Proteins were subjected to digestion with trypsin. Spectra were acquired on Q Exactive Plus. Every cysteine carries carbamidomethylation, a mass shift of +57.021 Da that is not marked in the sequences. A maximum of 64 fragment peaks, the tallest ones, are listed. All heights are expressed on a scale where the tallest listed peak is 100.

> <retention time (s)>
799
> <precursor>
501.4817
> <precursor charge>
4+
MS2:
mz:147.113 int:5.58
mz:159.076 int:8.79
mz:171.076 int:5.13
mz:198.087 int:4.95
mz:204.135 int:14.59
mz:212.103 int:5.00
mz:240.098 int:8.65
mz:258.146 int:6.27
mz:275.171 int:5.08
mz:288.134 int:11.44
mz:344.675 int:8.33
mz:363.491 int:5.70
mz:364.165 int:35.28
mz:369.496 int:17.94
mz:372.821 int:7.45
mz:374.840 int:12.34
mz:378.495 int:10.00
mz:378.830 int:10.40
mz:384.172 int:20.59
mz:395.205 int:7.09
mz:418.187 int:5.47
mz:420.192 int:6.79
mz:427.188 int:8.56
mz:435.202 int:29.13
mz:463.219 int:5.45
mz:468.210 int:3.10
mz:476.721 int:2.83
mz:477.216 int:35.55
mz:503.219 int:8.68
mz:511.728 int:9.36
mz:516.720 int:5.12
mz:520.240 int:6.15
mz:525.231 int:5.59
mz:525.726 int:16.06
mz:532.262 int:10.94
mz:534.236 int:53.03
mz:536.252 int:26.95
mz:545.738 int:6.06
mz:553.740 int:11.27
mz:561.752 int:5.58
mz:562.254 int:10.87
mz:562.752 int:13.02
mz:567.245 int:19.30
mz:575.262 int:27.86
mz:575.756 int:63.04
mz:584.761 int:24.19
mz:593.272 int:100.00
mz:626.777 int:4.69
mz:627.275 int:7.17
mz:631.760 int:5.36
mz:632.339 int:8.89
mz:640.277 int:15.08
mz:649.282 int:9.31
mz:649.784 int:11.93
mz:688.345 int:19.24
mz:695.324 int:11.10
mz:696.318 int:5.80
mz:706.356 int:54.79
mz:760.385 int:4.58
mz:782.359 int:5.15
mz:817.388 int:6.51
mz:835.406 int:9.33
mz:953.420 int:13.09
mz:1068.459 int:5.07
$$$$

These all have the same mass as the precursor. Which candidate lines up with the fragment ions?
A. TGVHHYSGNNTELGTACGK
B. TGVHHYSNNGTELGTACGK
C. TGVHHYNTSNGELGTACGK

Candidate A, TGVHHYSGNNTELGTACGK.

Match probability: 99%
Matched peaks: {"y1": 147.113, "b2": 159.076, "y2": 204.135, "b3": 258.146, "y6-18^2+": 288.134, "y7-18^2+": 344.675, "y3": 364.165, "b4": 395.205, "b8^2+": 420.192, "y4": 435.202, "b9-18^2+": 468.210, "b9^2+": 477.216, "b10-18^2+": 525.231, "b10-17^2+": 525.726, "b5": 532.262, "b10^2+": 534.236, "y5": 536.252, "y6-18": 575.262, "b11-18^2+": 575.756, "b11^2+": 584.761, "y6": 593.272, "b12-18^2+": 640.277, "b12^2+": 649.282, "b12^2+ iso1": 649.784, "y7-18": 688.345, "b6": 695.324, "y7": 706.356, "b7": 782.359, "y8-18": 817.388, "y8": 835.406, "b9": 953.420}